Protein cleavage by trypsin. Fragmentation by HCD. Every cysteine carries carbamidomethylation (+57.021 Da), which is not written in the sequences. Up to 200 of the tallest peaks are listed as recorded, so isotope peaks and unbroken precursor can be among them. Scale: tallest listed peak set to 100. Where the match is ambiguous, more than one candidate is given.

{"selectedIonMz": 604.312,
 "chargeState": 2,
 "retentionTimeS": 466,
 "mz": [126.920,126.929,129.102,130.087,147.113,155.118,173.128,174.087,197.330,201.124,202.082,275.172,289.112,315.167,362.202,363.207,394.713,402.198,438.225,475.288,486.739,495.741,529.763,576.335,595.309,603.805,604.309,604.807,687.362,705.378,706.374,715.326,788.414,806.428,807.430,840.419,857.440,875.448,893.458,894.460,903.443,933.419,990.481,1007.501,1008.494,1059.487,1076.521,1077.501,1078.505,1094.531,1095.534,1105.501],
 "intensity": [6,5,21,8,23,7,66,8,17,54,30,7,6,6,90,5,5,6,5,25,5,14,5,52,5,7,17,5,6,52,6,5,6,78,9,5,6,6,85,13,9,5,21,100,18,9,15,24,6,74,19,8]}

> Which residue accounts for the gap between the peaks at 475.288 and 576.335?
Gap of 101.047 observed, consistent with residue mass 101.048 for threonine (T).

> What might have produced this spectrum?
LSNSTETISQK
Assignment confidence: 99%
Close rivals: none

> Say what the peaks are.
[(129.102, "y1-H2O"), (130.087, "y1-NH3"), (147.113, "y1"), (173.128, "a2"), (174.087, "SN-CO internal"), (201.124, "b2"), (202.082, "SN internal"), (275.172, "y2"), (289.112, "SNS internal"), (315.167, "b3"), (362.202, "y3"), (363.207, "y3 isotope"), (394.713, "y7-H2O++"), (402.198, "b4"), (438.225, "y8-H2O++"), (475.288, "y4"), (495.741, "y9-NH3++"), (576.335, "y5"), (595.309, "prec-H2O++"), (604.309, "prec++"), (604.807, "prec++ isotope"), (687.362, "y6-H2O"), (705.378, "y6"), (715.326, "b7-H2O"), (788.414, "y7-H2O"), (806.428, "y7"), (807.430, "y7 isotope"), (875.448, "y8-H2O"), (893.458, "y8"), (894.460, "y8 isotope"), (990.481, "y9-NH3"), (1007.501, "y9"), (1076.521, "y10-H2O"), (1077.501, "y10-NH3"), (1078.505, "y10-NH3 isotope"), (1094.531, "y10"), (1095.534, "y10 isotope")]

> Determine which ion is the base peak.
At m/z 1007.501 the ion is y9, which denotes the last 9 residues (NSTETISQK), charge 1+.

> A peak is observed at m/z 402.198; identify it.
m/z 402.198 corresponds to b4, i.e. the first 4 residues (LSNS), charge 1+.

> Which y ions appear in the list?
y1, y2, y3, y4, y5, y6, y7, y8, y9 and y10.

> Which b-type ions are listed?
b2, b3 and b4.